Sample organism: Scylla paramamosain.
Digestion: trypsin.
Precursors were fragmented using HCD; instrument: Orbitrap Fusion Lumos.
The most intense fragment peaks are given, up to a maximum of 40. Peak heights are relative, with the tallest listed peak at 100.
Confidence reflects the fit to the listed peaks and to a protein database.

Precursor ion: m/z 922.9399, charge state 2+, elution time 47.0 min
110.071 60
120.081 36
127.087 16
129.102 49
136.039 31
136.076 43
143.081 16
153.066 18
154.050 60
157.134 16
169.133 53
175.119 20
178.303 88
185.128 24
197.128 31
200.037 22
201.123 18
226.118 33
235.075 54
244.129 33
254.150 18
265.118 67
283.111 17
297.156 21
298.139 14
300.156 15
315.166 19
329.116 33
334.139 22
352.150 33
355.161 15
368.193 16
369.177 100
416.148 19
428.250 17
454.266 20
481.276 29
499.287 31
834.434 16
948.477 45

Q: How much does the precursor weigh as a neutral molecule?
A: The neutral mass is 1843.865 Da, from (m/z − 1.00728) × 2.

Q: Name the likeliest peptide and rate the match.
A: LADKATSFNPVGDISM(+15.99)Y (0.99)

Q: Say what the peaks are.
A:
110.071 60 unknown
120.081 36 immonium F
127.087 16 unknown
129.102 49 unknown
136.039 31 unknown
136.076 43 immonium Y
143.081 16 unknown
153.066 18 unknown
154.050 60 unknown
157.134 16 a2
169.133 53 unknown
175.119 20 unknown
178.303 88 unknown
185.128 24 b2
197.128 31 unknown
200.037 22 unknown
201.123 18 unknown
226.118 33 unknown
235.075 54 unknown
244.129 33 unknown
254.150 18 int(PVG)
265.118 67 y2-CH4SO
283.111 17 unknown
297.156 21 unknown
298.139 14 unknown
300.156 15 b3
315.166 19 int(ADK)
329.116 33 y2
334.139 22 unknown
352.150 33 y3-CH4SO
355.161 15 unknown
368.193 16 int(NPVG)
369.177 100 int(PVGD)
416.148 19 y3
428.250 17 b4
454.266 20 unknown
481.276 29 b5-H2O
499.287 31 b5
834.434 16 b8
948.477 45 b9

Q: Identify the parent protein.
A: Cryptocyanin (O3P69_003805, A0AAW0UDB6), residues 54 to 70; the same sequence is also encoded elsewhere (other genes: 4).